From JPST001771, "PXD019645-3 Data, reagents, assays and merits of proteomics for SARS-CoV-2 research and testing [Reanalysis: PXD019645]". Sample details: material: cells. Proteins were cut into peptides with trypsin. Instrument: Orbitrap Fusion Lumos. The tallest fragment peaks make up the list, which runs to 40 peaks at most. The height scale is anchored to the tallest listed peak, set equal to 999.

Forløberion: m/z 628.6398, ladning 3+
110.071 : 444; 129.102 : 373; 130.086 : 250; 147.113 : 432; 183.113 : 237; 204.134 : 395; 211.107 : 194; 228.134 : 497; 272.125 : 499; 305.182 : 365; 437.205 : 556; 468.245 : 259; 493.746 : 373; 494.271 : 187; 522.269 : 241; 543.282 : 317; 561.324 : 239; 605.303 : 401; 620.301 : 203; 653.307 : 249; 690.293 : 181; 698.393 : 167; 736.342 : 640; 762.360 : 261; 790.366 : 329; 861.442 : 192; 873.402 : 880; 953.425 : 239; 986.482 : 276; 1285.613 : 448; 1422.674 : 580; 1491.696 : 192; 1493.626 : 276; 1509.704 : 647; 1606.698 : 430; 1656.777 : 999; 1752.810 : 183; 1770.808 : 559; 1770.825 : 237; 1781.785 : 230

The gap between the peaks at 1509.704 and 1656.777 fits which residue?
Spacing 147.073 -> phenylalanine (F), residue mass 147.068.

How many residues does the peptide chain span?
Number of residues: 16.

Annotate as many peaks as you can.
y1	147.113
y5	561.324
y7	861.442
y11	1285.613
y12	1422.674
y13	1509.704
y14	1656.777
y15	1770.825
b2	228.134
y1-18	129.102
y1-17	130.086
y13-18	1491.696
y15-18	1752.810
b2-17	211.107
b14-18	1606.698
immonium H	110.071

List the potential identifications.
#1 LNFSHGTHEYHAETIK (confident)

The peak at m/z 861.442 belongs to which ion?
m/z 861.442 corresponds to y7, i.e. the last 7 residues (YHAETIK), charge 1+.

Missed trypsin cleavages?
No site was missed.

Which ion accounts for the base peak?
The peak at m/z 1656.777 is the ion y14, which here means the last 14 residues (FSHGTHEYHAETIK), charge 1+.

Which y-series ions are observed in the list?
y1, y5, y7, y11, y12, y13, y14 and y15.